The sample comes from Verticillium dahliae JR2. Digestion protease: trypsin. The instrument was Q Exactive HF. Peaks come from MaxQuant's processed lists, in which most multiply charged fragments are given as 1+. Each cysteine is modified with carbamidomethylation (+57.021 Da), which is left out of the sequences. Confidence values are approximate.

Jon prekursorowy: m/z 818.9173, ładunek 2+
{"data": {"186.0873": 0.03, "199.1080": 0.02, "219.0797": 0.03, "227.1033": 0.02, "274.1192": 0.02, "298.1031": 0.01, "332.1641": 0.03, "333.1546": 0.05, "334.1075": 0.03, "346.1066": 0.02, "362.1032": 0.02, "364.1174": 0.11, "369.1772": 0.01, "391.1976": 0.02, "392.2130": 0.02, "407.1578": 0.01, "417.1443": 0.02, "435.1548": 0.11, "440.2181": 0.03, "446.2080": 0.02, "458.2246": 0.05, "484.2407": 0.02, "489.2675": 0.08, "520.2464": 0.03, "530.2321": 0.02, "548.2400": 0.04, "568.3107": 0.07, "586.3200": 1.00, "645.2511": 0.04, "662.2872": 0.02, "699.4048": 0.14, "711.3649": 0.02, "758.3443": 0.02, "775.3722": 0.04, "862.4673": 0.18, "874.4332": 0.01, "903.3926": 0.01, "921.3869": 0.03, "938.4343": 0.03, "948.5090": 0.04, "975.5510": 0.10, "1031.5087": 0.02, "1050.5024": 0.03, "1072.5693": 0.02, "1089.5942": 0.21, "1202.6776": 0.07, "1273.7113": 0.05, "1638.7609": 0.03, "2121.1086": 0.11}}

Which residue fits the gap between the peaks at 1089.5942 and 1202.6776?
The gap amounts to 113.0834; the matching residue is leucine or isoleucine (L/I) at residue mass 113.0841.

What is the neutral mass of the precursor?
Taking the proton mass 1.00728 off the m/z and then multiplying by 2 gives 1635.820 Da.

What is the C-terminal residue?
Residue: lysine (K).

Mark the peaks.
- 586.3200: y6
- 1089.5942: y10
- 862.4673: y8
- 699.4048: y7
- 435.1548: b4
- 364.1174: b3
- 975.5510: y9
- 489.2675: y5
- 1202.6776: y11
- 568.3107: y6-H2O
- 1273.7113: y12
- 548.2400: b5
- 775.3722: b7
- 645.2511: b6-NH3
- 520.2464: a5
- 219.0797: int M(ox)A
- 332.1641: int M(ox)AL
- 334.1075: int DM(ox)A
- 938.4343: b8
- 484.2407: b5-CH4SO
- 758.3443: b7-NH3
- 417.1443: b4-H2O
- 391.1976: int NLY
- 662.2872: b6
- 1072.5693: y10-NH3
- 346.1066: b3-H2O
- 392.2130: y4
- 530.2321: b5-H2O
- 446.2080: int M(ox)ALN
- 711.3649: b7-CH4SO
- 407.1578: a4
- 874.4332: b8-CH4SO
- 369.1772: int PPSS

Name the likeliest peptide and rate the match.
TDM(ox)ALNLYLPPSSAK - confident, 99%

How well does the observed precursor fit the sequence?
Calc. m/z 818.9162, error +1.4 ppm.